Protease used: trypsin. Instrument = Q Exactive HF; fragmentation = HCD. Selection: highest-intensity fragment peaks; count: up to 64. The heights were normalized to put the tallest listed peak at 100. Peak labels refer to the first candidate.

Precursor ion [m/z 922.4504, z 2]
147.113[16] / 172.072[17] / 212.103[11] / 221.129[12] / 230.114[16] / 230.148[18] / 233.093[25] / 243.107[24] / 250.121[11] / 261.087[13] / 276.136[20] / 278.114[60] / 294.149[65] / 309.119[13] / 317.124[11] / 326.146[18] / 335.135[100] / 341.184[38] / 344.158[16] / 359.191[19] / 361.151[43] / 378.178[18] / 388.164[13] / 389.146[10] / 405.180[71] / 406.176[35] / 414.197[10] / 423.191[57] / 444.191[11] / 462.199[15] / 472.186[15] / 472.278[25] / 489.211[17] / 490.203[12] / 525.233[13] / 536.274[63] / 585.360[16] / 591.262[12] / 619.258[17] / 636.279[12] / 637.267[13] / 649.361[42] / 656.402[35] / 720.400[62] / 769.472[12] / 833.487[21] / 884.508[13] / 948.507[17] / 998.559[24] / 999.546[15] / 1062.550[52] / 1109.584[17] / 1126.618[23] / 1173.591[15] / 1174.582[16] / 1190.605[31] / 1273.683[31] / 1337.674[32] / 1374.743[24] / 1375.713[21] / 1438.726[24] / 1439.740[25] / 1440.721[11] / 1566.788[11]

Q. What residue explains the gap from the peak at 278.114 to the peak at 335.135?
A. The gap is 57.021, which matches glycine (G), residue mass 57.021.

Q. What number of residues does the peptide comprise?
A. Peptide length = 16 residues.

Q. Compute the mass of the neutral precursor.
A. M = (m/z − 1.00728) × 2 = 1842.886 Da.

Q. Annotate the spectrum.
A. [(147.11, "y1"), (294.15, "y2"), (423.19, "y3"), (536.27, "y4"), (649.36, "y5"), (720.40, "y6"), (833.49, "y7"), (948.51, "y8"), (1062.55, "y9"), (1190.61, "y10"), (1337.67, "y11"), (1438.73, "y12"), (1566.79, "y14"), (278.11, "b2"), (335.14, "b3"), (406.18, "b4"), (230.15, "y2-CH4SO"), (276.14, "y2-H2O"), (359.19, "y3-CH4SO"), (405.18, "y3-H2O"), (472.28, "y4-CH4SO"), (585.36, "y5-CH4SO"), (656.40, "y6-CH4SO"), (884.51, "y8-CH4SO"), (998.56, "y9-CH4SO"), (1126.62, "y10-CH4SO"), (1173.59, "y10-NH3"), (1273.68, "y11-CH4SO"), (261.09, "b2-NH3"), (317.12, "b3-H2O"), (388.16, "b4-H2O"), (389.15, "b4-NH3"), (489.21, "b5-H2O"), (636.28, "b6-H2O"), (637.27, "b6-NH3"), (250.12, "a2"), (378.18, "a4"), (172.07, "int(NG)"), (212.10, "int(GAT-H2O)"), (230.11, "int(GAT)"), (243.11, "int(QN)"), (344.16, "int(NGAT)"), (414.20, "int(NDIA)"), (1439.74, "y12 M+1")]

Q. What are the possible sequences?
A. YNGATFQNDIALIEM(+15.99)K [almost certain]

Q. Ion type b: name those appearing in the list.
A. b2, b3 and b4.

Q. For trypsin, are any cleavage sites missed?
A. None.